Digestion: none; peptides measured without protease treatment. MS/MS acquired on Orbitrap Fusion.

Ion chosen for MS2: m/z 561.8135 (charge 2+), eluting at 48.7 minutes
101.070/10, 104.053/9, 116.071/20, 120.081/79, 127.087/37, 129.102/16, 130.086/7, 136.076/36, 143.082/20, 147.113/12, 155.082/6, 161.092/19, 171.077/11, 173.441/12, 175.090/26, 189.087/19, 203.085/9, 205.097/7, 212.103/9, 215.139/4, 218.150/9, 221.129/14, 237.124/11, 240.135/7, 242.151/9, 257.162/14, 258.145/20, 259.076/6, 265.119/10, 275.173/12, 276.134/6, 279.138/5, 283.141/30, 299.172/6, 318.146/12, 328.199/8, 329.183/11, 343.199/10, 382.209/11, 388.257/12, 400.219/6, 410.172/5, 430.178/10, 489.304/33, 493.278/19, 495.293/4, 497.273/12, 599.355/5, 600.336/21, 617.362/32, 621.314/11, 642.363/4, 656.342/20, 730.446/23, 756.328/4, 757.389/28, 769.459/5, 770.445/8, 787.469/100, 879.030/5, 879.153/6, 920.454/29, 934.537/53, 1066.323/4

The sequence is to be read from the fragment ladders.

The precursor at m/z 561.8135, charge 2+, has a neutral mass of 1121.612 Da.

y ions: C-terminus first, starting mass water plus a proton (19.018):
y1 147.113: +128.095 = K
y2 275.173: +128.060 = Q
y3 388.257: +113.084 = L/I
y4 489.304: +101.047 = T
y5 617.362: +128.058 = Q
y6 730.446: +113.084 = L/I
y7 787.469: +57.023 = G
y8 934.537: +147.068 = F
The whole peptide (MH+) lies 188.08 above the last y ion, matching possibly S + T

The steps fix [gap 188.08]FGLQTLQK, where a mass stands for residues that they leave open. Leu and Ile weigh the same, so both are written L.

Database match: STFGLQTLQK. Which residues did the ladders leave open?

188.08 = ST (calculated 188.080)
Total: 1121.608 Da calculated, 1121.612 Da from the precursor.

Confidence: 0.99
Matched peaks:
m/z 101.070: imm(Q)
m/z 120.081: imm(F)
m/z 129.102: y1-H2O
m/z 130.086: y1-NH3
m/z 147.113: y1
m/z 161.092: a2
m/z 171.077: b2-H2O
m/z 189.087: b2
m/z 205.097: int(FG)
m/z 215.139: int(TL)
m/z 242.151: int(LQ)
m/z 257.162: y2-H2O
m/z 258.145: y2-NH3
m/z 275.173: y2
m/z 299.172: int(GLQ)
m/z 318.146: b3-H2O
m/z 343.199: int(LQT)
m/z 388.257: y3
m/z 400.219: int(GLQT)
m/z 489.304: y4
m/z 599.355: y5-H2O
m/z 600.336: y5-NH3
m/z 617.362: y5
m/z 730.446: y6
m/z 769.459: y7-H2O
m/z 770.445: y7-NH3
m/z 787.469: y7
m/z 934.537: y8
Probably mixed in: AMYTYFQAK/2 at m/z 561.77, with b2 203.085, y2 218.150, y4 493.278, y5 656.342, y6 757.389, y7 920.454